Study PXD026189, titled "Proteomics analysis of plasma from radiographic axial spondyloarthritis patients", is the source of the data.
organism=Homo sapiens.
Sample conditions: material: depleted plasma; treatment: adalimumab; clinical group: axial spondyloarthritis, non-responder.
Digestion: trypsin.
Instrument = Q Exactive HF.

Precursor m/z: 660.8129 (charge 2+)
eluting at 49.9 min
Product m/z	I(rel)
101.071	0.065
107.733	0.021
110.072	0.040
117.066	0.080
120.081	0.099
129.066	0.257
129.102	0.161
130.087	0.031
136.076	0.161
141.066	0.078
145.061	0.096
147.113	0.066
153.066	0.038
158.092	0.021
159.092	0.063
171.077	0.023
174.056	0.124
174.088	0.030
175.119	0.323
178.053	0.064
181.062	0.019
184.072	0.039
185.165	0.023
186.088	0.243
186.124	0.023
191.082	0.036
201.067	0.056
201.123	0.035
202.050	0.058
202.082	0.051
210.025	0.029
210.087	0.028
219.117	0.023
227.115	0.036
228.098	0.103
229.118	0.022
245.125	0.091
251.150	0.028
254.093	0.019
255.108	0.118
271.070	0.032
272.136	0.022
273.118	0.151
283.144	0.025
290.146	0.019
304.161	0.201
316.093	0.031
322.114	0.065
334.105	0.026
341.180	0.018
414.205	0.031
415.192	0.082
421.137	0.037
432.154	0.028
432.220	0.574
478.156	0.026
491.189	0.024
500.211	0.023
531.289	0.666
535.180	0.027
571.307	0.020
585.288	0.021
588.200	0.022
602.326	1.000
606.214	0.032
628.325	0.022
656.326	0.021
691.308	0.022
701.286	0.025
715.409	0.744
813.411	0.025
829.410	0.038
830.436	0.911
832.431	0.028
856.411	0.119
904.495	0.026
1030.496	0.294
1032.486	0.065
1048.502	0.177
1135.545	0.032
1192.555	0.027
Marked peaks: 175.12 = y1 +R | 304.16 = y2 +E | 432.22 = y3 +Q | 531.29 = y4 +V | 602.33 = y5 +A | 715.41 = y6 +L | 830.44 = y7 +D | 1048.50 = y8 +W[+31.9898] | 1135.55 = y9 +S | 1192.56 = y10 +G | 129.07 = b2 +AG | 186.09 = b3 +G | 273.12 = b4 +S | 491.19 = b5 +W[+31.9898] | 606.21 = b6 +D | 414.21 = y3-H2O | 415.19 = y3-NH3 | 813.41 = y7-NH3 | 1030.50 = y8-H2O | 255.11 = b4-H2O | 588.20 = b6-H2O | 701.29 = b7-H2O | 101.07 = a2 | 158.09 = a3 | 245.13 = a4 | 117.07 = internal-GS-CO | 145.06 = internal-GS | 184.07 = internal-GGS-H2O | 201.12 = internal-DL-CO | 202.08 = internal-GGS | 229.12 = internal-DL | 334.11 = internal-W[+31.9898]D | 421.14 = internal-SW[+31.9898]D | 478.16 = internal-GSW[+31.9898]D | 159.09 = immonium W
Proposed peptide: AGGSW[+31.9898]DLAVQER (probable)
Modified residues: dioxidation on W5; Chemical formula: C55H85N17O21; Precursor mass error: +0.5 ppm; Explained intensity: 76%; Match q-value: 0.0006; Species: Homo sapiens; Order taken from the database: A1-G2